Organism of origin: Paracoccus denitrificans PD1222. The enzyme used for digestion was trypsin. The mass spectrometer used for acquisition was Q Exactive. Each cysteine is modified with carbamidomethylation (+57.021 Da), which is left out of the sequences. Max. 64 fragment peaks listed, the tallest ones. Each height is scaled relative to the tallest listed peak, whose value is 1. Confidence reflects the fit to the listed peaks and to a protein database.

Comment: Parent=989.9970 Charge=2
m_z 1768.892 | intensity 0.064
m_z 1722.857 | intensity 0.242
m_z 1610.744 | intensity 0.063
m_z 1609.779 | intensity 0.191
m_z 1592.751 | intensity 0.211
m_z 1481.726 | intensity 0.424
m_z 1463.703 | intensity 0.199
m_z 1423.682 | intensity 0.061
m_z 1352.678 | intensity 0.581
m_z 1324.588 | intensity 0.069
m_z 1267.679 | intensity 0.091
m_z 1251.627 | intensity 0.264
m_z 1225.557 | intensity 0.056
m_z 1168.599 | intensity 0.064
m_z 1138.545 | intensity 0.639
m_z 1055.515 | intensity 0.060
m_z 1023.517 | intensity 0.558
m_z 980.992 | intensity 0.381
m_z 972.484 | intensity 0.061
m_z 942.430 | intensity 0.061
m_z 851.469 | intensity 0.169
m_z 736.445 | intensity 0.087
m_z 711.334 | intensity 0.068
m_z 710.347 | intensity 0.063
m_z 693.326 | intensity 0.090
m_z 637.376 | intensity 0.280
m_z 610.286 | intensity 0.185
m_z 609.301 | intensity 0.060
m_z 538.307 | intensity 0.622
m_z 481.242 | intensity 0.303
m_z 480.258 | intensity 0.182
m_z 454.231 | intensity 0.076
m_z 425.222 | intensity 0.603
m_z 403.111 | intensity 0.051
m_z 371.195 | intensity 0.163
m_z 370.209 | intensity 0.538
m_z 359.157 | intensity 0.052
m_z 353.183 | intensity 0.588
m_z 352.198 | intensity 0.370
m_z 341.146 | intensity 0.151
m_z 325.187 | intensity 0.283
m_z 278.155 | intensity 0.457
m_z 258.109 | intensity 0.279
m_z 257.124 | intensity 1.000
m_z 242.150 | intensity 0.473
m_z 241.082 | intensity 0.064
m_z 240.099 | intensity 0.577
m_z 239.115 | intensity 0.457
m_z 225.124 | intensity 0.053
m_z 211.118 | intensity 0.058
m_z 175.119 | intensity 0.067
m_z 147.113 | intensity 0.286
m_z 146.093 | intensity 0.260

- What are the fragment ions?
  147.113 y(1) | 239.115 b(2)-H2O | 240.099 b(2)-NH3 | 242.150 int QI | 257.124 b(2) | 258.109 int QE | 278.155 y(2) | 341.146 int QET-H2O | 352.198 b(3)-H2O | 353.183 b(3)-NH3 | 359.157 int QET | 370.209 b(3) | 371.195 int IQE | 403.111 int DGDD | 425.222 y(3) | 480.258 b(4)-H2O | 481.242 b(4)-NH3 | 538.307 y(4) | 609.301 b(5)-H2O | 610.286 b(5)-NH3 | 637.376 y(5) | 710.347 b(6)-H2O | 711.334 b(6)-NH3 | 736.445 y(6) | 851.469 y(7) | 980.992 prec-H2O²⁺ | 1023.517 y(9) | 1138.545 y(10) | 1251.627 y(11) | 1352.678 y(12) | 1423.682 b(13)-H2O | 1463.703 y(13)-H2O | 1481.726 y(13) | 1592.751 y(14)-NH3 | 1609.779 y(14) | 1722.857 y(15)

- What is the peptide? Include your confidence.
  1. QQIQETIDGDDVVLFMK	0.99

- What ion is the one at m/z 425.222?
  Peak at m/z 425.222, assigned y(3): the last 3 residues (FMK), charge 1+.

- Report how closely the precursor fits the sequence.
  Referenced to the computed m/z of 989.9931, the error is +3.9 ppm.